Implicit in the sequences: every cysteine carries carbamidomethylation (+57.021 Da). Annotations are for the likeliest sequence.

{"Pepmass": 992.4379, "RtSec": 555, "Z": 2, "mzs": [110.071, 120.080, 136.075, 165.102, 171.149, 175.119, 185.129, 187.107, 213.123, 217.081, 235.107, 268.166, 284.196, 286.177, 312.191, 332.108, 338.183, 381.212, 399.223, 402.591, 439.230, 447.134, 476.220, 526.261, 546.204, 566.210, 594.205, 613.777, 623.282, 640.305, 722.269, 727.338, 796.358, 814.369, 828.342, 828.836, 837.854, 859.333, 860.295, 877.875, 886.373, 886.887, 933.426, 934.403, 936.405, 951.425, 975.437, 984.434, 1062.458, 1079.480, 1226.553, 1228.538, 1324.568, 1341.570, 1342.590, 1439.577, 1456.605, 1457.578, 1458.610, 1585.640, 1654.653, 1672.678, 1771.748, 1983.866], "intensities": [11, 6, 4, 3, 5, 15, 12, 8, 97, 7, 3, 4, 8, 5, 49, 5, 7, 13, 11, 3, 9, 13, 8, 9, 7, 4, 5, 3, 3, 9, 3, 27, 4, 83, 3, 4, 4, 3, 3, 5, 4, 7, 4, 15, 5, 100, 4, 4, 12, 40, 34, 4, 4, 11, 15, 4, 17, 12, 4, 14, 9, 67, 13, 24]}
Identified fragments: 175.119 -> y1 +R | 338.183 -> y2 +Y | 439.230 -> y3 +T | 526.261 -> y4 +S | 640.305 -> y5 +N | 727.338 -> y6 +S | 814.369 -> y7 +S | 951.425 -> y8 +H | 476.220 -> y8++ | 1079.480 -> y9 +Q | 1226.553 -> y10 +F | 613.777 -> y10++ | 1341.570 -> y11 +D | 1456.605 -> y12 +D | 1585.640 -> y13 +E | 1672.678 -> y14 +S | 1771.748 -> y15 +V | 886.373 -> y15++ | 213.123 -> b2 +(+42.01)-AV | 312.191 -> b3 +V | 399.223 -> b4 +S | 1458.610 -> b13 | 623.282 -> y5-NH3 | 796.358 -> y7-H2O | 933.426 -> y8-H2O | 934.403 -> y8-NH3 | 1062.458 -> y9-NH3 | 1324.568 -> y11-NH3 | 1439.577 -> y12-NH3 | 1654.653 -> y14-H2O | 877.875 -> y15-NH3++ | 381.212 -> b4-H2O | 185.129 -> a2 | 284.196 -> a3 | 1983.866 -> precursor | 187.107 -> internal-VS | 217.081 -> internal-SE | 268.166 -> internal-VVS-H2O | 286.177 -> internal-VVS | 332.108 -> internal-SED | 447.134 -> internal-SEDD | 110.071 -> immonium H | 120.080 -> immonium F | 136.075 -> immonium Y
Possible peptides:
* (+42.01)-AVVSEDDFQHSSNSTYR - 99%
Mods: acetylation on the N-terminus | Monoisotopic mass: 1982.8606 Da | Error: +0.3 ppm | Explained intensity: 89% | Bonds covered: 15 of 16 | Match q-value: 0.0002 | Precursor neutral mass: 1982.861 Da | Order not shown by the fragments: A1-V2

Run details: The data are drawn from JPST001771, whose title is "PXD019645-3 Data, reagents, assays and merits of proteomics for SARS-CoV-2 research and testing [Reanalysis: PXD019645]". Conditions of this sample: material: cells. The enzyme used for digestion was trypsin. Spectra were acquired on Orbitrap Fusion Lumos.